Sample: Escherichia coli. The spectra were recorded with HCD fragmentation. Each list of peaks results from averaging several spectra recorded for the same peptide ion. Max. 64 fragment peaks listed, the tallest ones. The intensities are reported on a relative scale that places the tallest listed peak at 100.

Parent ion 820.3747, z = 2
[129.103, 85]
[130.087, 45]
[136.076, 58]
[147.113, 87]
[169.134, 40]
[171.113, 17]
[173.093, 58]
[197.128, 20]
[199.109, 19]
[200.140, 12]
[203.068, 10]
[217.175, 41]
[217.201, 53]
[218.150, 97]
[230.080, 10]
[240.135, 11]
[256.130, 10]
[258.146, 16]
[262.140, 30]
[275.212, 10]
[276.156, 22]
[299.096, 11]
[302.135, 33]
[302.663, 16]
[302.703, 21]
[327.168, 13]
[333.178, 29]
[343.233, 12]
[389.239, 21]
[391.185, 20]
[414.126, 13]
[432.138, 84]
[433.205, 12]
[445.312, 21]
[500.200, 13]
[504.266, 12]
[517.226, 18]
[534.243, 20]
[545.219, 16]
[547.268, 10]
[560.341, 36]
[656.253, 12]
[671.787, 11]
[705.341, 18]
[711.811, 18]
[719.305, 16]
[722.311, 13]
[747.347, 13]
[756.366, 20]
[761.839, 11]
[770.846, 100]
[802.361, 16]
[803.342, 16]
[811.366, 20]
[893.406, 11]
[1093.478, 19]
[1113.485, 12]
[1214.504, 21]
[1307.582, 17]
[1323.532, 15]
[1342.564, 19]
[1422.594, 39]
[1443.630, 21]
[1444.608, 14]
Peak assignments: 147.113 -> y1; 218.150 -> y2; 333.178 -> y3; 547.268 -> y5; 747.347 -> y7; 1113.485 -> y10; 1214.504 -> y11; 1342.564 -> y13; 671.787 -> y13²⁺; 1443.630 -> y14; 722.311 -> y14²⁺; 770.846 -> y15²⁺; 197.128 -> b2; 756.366 -> b8; 893.406 -> b9; 1093.478 -> b11; 1307.582 -> b13; 1422.594 -> b14; 129.103 -> y1-H2O; 130.087 -> y1-NH3; 200.140 -> y2-H2O; 761.839 -> y15-H2O²⁺; 169.134 -> a2; 811.366 -> precursor-H2O²⁺; 171.113 -> internal PT-CO; 173.093 -> internal AT; 199.109 -> internal PT; 256.130 -> internal PTG; 327.168 -> internal PTGA
Hits:
1) VPTGATTQDAEVDDAK with a sodium ion in place of a proton (+21.982 Da) (unlocalised) (0.99)
Organism: Escherichia coli